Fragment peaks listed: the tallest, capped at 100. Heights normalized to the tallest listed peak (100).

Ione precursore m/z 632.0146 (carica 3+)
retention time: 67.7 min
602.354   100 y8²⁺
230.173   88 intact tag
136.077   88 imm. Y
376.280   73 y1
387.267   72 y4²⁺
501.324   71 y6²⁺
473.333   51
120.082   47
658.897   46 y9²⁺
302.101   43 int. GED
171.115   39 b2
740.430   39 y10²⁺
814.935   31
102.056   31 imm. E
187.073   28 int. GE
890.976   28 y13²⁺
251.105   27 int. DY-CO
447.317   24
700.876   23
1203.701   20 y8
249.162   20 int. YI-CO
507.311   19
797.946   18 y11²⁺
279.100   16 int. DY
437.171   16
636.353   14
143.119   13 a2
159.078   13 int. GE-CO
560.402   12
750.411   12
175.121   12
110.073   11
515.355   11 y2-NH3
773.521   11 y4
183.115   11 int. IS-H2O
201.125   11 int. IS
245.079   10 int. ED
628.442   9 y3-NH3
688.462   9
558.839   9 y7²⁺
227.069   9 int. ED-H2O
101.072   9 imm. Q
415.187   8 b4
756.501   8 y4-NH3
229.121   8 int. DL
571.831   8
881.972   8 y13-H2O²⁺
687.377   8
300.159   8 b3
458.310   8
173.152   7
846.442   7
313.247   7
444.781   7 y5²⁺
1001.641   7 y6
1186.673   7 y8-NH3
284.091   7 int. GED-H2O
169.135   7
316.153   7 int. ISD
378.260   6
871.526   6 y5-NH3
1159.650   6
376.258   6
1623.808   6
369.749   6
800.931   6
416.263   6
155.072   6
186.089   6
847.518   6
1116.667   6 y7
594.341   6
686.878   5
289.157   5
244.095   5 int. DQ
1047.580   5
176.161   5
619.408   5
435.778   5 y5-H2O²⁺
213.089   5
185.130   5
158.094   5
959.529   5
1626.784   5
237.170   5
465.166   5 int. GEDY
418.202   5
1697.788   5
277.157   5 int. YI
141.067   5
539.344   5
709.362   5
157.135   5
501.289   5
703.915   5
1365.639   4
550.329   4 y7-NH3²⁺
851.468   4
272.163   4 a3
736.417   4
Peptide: IGEDYISDLDQLRK[+229.1629]
Est. probability: 0.99
Lower-ranked matches: none in contention
Modifications: a TMT 6/10/11-plex tag on K14
Error: +9.1 ppm
Matched intensity: 68%
Cleavages seen: 11 of 13
From protein: Glycogen phosphorylase, muscle form (Pygm, Q9WUB3)
Observed mass: 1893.022 Da
Residues whose order the peaks leave open: Q11-R13

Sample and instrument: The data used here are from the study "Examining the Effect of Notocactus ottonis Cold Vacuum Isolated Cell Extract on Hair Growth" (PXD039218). Topical application of a cactus (Notocactus ottonis) cell extract, minoxidil (positive control) or vehicle was tested for hair growth in mice. Back skin was sampled at 1, 2 and 3 weeks for TMT-based proteomics. Recorded for this sample: organism: Mus musculus; material: skin; treatment: vehicle (propylene glycol, ethanol, water); time: 1 week; fraction: 4. The digestion used trypsin. MS instrument: Q Exactive | fragmentation: HCD.